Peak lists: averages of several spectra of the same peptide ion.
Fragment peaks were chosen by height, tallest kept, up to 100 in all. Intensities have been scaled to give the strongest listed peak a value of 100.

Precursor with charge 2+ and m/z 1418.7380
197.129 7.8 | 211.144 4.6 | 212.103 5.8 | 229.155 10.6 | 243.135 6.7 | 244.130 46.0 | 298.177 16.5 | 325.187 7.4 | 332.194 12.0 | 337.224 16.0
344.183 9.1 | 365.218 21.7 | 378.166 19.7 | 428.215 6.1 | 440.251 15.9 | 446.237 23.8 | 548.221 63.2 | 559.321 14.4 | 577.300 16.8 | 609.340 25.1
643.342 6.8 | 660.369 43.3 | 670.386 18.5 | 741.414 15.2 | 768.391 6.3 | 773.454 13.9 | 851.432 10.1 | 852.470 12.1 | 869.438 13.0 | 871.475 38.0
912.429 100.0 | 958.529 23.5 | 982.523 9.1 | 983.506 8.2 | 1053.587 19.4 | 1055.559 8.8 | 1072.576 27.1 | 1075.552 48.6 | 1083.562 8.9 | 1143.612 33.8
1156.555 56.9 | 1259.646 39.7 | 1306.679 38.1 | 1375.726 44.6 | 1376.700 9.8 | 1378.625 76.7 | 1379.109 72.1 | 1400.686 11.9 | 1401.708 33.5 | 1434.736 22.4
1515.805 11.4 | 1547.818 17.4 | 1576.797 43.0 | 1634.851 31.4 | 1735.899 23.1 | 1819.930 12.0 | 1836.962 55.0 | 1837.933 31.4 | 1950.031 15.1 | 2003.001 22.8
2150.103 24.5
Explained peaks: 332.194 is y3 +GQK | 446.237 is y4 +N | 559.321 is y5 +L | 660.369 is y6 +T | 773.454 is y7 +I | 958.529 is y9 +GQ | 1072.576 is y10 +N | 1143.612 is y11 +A | 1306.679 is y12 +Y | 1434.736 is y13 +Q | 1547.818 is y14 +L | 1634.851 is y15 +S | 1735.899 is y16 +T | 1836.962 is y17 +T | 1950.031 is y18 +I | 643.342 is y6-NH3 | 1055.559 is y10-NH3 | 1819.930 is y17-NH3 | 197.129 is b2-H2O | 298.177 is b3-H2O | 768.391 is b7-H2O | 869.438 is b8-H2O | 982.523 is b9-H2O | 983.506 is b9-NH3 | 1083.562 is b10-H2O
Plausible peptides:
#1 LTTLQDNTITTSLQYANGQITLNGQK (prob. 0.99)
Modifications: none
Explained intensity: 33%
Backbone bonds with an ion: 15 of 25
Protein match: Protein YdgA (ydgA, P77804)
Organism: Escherichia coli

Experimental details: The sample was prepared from Escherichia coli. Fragmentation: HCD.